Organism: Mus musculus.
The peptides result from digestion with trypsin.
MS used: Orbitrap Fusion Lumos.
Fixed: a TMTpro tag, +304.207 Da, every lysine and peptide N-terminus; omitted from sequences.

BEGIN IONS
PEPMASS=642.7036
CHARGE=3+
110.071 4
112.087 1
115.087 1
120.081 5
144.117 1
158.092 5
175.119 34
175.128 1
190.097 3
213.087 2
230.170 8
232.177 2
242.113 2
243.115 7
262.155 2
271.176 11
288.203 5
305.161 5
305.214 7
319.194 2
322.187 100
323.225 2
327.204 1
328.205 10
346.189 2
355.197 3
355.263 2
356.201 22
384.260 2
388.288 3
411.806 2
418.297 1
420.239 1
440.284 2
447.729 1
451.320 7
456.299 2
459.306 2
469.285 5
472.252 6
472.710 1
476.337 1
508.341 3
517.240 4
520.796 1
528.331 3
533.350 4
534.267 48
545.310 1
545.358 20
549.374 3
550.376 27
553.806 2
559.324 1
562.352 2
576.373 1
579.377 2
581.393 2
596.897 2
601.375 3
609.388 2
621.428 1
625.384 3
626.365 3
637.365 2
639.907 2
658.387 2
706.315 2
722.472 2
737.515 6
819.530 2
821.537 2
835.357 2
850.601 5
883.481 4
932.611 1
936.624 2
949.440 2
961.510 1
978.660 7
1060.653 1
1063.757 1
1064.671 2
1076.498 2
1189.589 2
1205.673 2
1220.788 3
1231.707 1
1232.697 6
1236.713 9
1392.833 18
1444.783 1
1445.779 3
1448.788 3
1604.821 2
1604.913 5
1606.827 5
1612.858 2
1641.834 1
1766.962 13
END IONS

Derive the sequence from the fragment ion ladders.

Precursor record: m/z 642.7036 | charge 3+ | neutral mass 1925.089 Da.

y ions read from the C-terminal end; the starting point is water plus a proton (19.018):
y1 175.119: +156.101 = R
y2 322.187: +147.068 = F
y4 534.267: +212.080 = a gap (could be D + P, in either order)
y6 706.315: +172.048 = a gap (could be D + G, in either order)
y7 835.357: +129.042 = E
y9 1076.498: +241.141 = a gap (could be L/I + Q, in either order)
y10 1189.589: +113.091 = L/I
Difference between MH+ and the last y ion: 736.51 = K(+304.21) with the terminal +304.21

Start at 1.007 (a proton) and follow the b series from the N-terminus:
b1 737.515: +736.508 = K(+304.21) with the terminal +304.21
b2 850.601: +113.086 = L/I
b3 978.660: +128.059 = Q
b5 1220.788: +242.128 = a gap (could be E + L/I, in either order)
b7 1392.833: +172.045 = a gap (could be D + G, in either order)
b9 1604.913: +212.080 = a gap (could be D + P, in either order)
From the final b ion to the full peptide (MH+, water subtracted): 303.17 = a gap (could be F + R, in either order)

Joining the ladders at b 978.660 and y 835.357: 113.09 = L/I

So far the sequence reads KLQLE[gap 172.045][gap 212.080]FR, with masses in place of the unread parts. L stands for leucine or isoleucine, which have the same mass.

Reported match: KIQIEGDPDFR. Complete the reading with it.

172.045 Da is GD, whose residues add up to 172.048.
212.080 Da is PD, whose residues add up to 212.080.
Whole peptide: calculated 1925.087 Da, measured 1925.089.

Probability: 0.99
What each peak is: {"imm R-NH3": 112.087, "imm F": 120.081, "y1-NH3": 158.092, "y1": 175.119, "int(DP)": 213.087, "y2-NH3": 305.161, "cleaved tag": 305.214, "y2": 322.187, "y4-NH3": 517.240, "y4": 534.267, "y6": 706.315, "b1": 737.515, "y7": 835.357, "b2": 850.601, "b3": 978.660, "y9": 1076.498, "y10": 1189.589, "b5": 1220.788, "b7": 1392.833, "b9": 1604.913}